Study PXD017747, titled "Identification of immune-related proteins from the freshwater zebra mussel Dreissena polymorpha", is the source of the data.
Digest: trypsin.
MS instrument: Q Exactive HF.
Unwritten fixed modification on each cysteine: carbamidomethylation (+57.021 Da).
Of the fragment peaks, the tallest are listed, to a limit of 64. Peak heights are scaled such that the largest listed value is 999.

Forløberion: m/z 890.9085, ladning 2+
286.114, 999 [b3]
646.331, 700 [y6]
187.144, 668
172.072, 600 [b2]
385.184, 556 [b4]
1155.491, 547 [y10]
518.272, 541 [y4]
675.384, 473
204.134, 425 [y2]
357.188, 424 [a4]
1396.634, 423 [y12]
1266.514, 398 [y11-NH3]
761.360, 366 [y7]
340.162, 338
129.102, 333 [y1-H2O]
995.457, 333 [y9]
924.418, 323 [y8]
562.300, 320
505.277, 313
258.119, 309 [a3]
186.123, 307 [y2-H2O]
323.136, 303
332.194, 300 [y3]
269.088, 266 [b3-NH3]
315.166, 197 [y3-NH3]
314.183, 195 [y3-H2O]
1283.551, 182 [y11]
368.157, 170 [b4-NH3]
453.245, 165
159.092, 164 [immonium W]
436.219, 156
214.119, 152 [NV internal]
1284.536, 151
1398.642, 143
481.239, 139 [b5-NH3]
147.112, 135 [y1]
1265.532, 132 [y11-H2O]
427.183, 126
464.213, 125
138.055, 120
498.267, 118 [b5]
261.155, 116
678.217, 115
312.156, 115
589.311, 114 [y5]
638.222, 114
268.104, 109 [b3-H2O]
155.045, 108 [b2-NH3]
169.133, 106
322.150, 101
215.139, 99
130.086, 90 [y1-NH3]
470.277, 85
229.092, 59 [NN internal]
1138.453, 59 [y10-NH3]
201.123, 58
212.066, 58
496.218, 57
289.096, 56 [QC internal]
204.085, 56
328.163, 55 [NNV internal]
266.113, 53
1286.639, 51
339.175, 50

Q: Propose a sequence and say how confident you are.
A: GNNVLQCAYDGAWQGK
Estimated confidence: 99%

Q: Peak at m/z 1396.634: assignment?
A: Peak at m/z 1396.634, assigned y12: the last 12 residues (LQCAYDGAWQGK), charge 1+.

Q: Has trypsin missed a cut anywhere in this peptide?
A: Missed sites: 0.

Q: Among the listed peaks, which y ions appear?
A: y1, y2, y3, y4, y5, y6, y7, y8, y9, y10, y11 and y12.